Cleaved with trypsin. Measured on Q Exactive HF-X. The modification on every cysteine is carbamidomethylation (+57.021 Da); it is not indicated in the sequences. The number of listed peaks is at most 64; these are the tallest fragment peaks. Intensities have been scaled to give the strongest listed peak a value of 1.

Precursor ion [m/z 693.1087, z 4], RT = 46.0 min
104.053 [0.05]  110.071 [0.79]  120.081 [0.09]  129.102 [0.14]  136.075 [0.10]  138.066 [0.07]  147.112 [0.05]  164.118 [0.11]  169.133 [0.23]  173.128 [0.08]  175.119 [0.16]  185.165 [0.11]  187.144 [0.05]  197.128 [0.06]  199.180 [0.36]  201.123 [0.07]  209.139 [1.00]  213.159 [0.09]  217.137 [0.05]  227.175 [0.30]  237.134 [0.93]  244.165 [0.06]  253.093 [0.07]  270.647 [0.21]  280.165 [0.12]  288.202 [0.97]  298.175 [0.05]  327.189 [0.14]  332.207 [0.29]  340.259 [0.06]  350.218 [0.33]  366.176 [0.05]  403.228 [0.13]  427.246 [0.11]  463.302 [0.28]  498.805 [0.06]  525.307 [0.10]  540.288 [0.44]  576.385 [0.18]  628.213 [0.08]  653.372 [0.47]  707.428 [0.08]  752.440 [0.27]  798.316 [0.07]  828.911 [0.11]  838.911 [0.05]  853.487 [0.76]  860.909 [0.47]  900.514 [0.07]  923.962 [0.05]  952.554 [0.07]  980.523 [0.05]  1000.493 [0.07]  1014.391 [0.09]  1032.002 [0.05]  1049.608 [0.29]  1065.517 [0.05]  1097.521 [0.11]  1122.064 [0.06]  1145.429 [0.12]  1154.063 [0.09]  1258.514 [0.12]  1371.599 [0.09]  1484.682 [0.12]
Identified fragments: 175.12 y1+ +R; 288.20 y2+ +I; 403.23 y3+ +D; 540.29 y4+ +H; 270.65 y4++; 653.37 y5+ +I; 327.19 y5++; 752.44 y6+ +V; 853.49 y7+ +T; 427.25 y7++; 952.55 y8+ +V; 1049.61 y9+ +P; 525.31 y9++; 838.91 y15++; 923.96 y17++ +GL; 1032.00 y19++ +TD; 1097.52 y20++ +M; 1154.06 y21++ +I; 237.13 b2+ +HV; 350.22 b3+ +I; 463.30 b4+ +I; 576.39 b5+ +I; 707.43 b6+ +M; 980.52 b9+ +TDG; 860.91 b16++; 1065.52 y20-CH4SO++; 1122.06 y21-CH4SO++; 332.21 b3-H2O+; 1000.49 b19-H2O++; 209.14 a2+; 169.13 int(PV-CO); 173.13 int(VT-CO); 185.17 int(VI-CO); 197.13 int(PV); 199.18 int(II-CO); 201.12 int(VT); 213.16 int(VI); 227.18 int(II); 253.09 int(HD); 280.17 int(PVT-H2O); 298.18 int(PVT); 340.26 int(III); 366.18 int(IHD); 104.05 imm M; 110.07 imm H
Candidate: HVIIIMTDGLHNM[+15.9949]GGDPVTVIHDIR - 0.99
Formula: C120H197N35O36S2
Monoisotopic mass: 2768.4102 Da
Explained intensity: 87%
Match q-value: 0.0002
Observed mass: 2768.406 Da